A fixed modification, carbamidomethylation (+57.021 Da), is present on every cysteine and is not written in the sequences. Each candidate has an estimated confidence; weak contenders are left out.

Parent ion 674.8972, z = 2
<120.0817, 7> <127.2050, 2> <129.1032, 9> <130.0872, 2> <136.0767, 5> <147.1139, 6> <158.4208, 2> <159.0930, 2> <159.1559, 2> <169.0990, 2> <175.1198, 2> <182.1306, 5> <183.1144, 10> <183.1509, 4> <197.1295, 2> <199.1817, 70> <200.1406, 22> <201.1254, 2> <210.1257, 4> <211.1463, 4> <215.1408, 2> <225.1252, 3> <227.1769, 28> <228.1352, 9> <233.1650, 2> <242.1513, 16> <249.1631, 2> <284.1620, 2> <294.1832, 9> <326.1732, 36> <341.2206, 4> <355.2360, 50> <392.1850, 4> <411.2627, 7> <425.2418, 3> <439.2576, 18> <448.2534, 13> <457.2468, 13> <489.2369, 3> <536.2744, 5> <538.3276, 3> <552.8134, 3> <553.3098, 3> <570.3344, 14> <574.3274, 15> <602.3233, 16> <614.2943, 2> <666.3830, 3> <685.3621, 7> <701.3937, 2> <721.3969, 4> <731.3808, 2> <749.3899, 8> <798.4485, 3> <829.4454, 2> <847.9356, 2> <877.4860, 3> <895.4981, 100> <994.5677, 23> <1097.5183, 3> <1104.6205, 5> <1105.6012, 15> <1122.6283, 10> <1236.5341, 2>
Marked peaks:
  895.4981 y(7)
  199.1817 a(2)
  355.2360 b(3)
  326.1732 internal PLD
  227.1769 b(2)
  994.5677 y(8)
  200.1406 internal QV-CO
  439.2576 internal PLDL
  242.1513 internal IQ
  602.3233 internal PLDLY
  1105.6012 y(9)-NH3
  570.3344 y(4)
  457.2468 y(3)
  448.2534 y(7) 2+
  1122.6283 y(9)
  129.1032 y(1)-H2O
  228.1352 internal QV
  294.1832 y(2)
  749.3899 internal PLDLYF
  685.3621 y(5)
  120.0817 imm. F
  147.1139 y(1)
  1104.6205 y(9)-H2O
  136.0767 imm. Y
  392.1850 internal DLY
  183.1509 internal PL-CO
  341.2206 internal IQV
  211.1463 internal PL
  877.4860 y(7)-H2O
  798.4485 y(6)
  666.3830 precursor-NH3 2+
  553.3098 y(4)-NH3
  552.8134 y(9)-H2O 2+
  425.2418 internal VPLD
  130.0872 y(1)-NH3
  197.1295 internal VP
Match: IIQVPLDLYFK 99%
Modifications: none
Formula: C67H105N13O16
Error: -0.3 ppm
Bonds covered: 9 of 10
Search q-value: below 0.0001
Neutral mass: 1347.780 Da
Order not shown by the fragments: none

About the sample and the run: The sample derives from Trichoplusia ni. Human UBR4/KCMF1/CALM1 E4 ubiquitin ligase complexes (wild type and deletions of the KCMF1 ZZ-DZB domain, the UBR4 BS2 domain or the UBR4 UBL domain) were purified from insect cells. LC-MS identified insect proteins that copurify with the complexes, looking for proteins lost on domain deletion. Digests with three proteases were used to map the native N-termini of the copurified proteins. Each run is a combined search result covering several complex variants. Experimental condition: strain: High Five cells; material: purified recombinant human UBR4/KCMF1/CALM1 complex with copurified insect proteins; extract: HisTrap affinity and size-exclusion purification. Proteins were cut into peptides with trypsin. Precursors were fragmented using HCD; instrument: Orbitrap Exploris 480.